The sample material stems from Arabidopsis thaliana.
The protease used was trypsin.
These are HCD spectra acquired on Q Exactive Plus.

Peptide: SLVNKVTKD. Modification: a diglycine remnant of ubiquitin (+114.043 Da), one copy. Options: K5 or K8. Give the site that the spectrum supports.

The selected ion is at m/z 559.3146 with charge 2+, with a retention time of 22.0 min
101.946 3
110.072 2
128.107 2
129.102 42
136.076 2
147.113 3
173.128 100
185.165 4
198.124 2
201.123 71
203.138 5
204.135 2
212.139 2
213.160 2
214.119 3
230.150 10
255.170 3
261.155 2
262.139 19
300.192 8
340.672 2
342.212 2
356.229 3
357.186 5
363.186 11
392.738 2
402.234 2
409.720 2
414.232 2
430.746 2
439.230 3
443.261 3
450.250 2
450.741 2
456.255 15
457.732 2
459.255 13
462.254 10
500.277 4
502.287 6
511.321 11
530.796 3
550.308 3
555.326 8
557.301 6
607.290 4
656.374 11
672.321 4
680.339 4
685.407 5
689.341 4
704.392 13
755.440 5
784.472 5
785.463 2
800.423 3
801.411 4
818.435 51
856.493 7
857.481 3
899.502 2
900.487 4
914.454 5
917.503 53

The ion evidence from y(2) at 262.139, y(3) at 363.186 and b(5) at 656.374 matches a modified K5 and not a modification on K8. Modified at K5: SLVNK[GG]VTKD.

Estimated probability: 0.99
What each peak is: {"y(2)": 262.139, "y(3)": 363.186, "y(4)": 462.254, "y(5)": 704.392, "y(6)": 818.435, "y(6) 2+": 409.720, "y(7)": 917.503, "y(7) 2+": 459.255, "b(2)": 201.123, "b(3)": 300.192, "b(4)": 414.232, "b(5)": 656.374, "b(6)": 755.440, "b(7)": 856.493, "y(6)-H2O": 800.423, "y(6)-NH3": 801.411, "y(7)-H2O 2+": 450.250, "y(7)-NH3 2+": 450.741, "a(2)": 173.128, "precursor-H2O 2+": 550.308, "int LV-CO": 185.165, "int TK-H2O": 212.139, "int LV": 213.160, "int VN": 214.119, "int TK": 230.150, "int K[GG]V": 342.212, "int NK[GG]": 357.186, "int K[GG]VT": 443.261, "int VNK[GG]": 456.255, "int VNK[GG]V": 555.326, "int NK[GG]VT": 557.301}